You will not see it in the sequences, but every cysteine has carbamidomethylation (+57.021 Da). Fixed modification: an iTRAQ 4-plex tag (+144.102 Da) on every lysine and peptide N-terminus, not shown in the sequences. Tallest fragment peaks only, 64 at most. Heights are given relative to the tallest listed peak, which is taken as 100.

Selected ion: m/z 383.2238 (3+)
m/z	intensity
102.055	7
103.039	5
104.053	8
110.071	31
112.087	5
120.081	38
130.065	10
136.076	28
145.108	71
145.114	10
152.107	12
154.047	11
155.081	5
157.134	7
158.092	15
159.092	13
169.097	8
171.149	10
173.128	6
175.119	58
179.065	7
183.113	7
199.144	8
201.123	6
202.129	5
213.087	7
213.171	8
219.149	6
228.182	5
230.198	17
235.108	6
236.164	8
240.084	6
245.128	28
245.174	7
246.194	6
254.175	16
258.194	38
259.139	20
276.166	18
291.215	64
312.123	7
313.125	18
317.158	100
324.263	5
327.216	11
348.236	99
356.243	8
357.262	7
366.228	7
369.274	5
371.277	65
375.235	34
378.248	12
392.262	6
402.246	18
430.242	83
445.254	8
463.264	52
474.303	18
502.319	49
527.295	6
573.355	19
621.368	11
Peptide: GDLPFVVTR [0.99]
Modifications: only the fixed ones; Formula: C50[13C]3H86N13[15N]O14; Calculated monoisotopic mass: 1146.6519 Da; Error: -2.0 ppm; Matched intensity: 38%; Bond coverage: 8 of 8; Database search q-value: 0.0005; From protein: Myosin-9 (Myh9, Q8VDD5); Position in protein: 1924-1932; Stretches of unproven order: none
Peaks accounted for:
102.055	7	unknown
103.039	5	unknown
104.053	8	unknown
110.071	31	unknown
112.087	5	immonium R-NH3
120.081	38	immonium F
130.065	10	unknown
136.076	28	unknown
145.108	71	cleaved tag
145.114	10	unknown
152.107	12	unknown
154.047	11	unknown
155.081	5	unknown
157.134	7	unknown
158.092	15	y1-NH3
159.092	13	unknown
169.097	8	unknown
171.149	10	unknown
173.128	6	unknown
175.119	58	y1
179.065	7	unknown
183.113	7	unknown
199.144	8	unknown
201.123	6	unknown
202.129	5	b1
213.087	7	unknown
213.171	8	unknown
219.149	6	unknown
228.182	5	unknown
230.198	17	unknown
235.108	6	unknown
236.164	8	unknown
240.084	6	unknown
245.128	28	unknown
245.174	7	unknown
246.194	6	unknown
254.175	16	unknown
258.194	38	unknown
259.139	20	y2-NH3
276.166	18	y2
291.215	64	unknown
312.123	7	unknown
313.125	18	unknown
317.158	100	b2
324.263	5	unknown
327.216	11	unknown
348.236	99	unknown
356.243	8	unknown
357.262	7	unknown
366.228	7	unknown
369.274	5	unknown
371.277	65	unknown
375.235	34	y3
378.248	12	unknown
392.262	6	unknown
402.246	18	a3
430.242	83	b3
445.254	8	unknown
463.264	52	unknown
474.303	18	y4
502.319	49	unknown
527.295	6	b4
573.355	19	unknown
621.368	11	y5

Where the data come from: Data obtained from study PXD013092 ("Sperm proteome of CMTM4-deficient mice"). Sample origin: Mus musculus. Proteins were cut into peptides with trypsin. The instrument used was Q Exactive.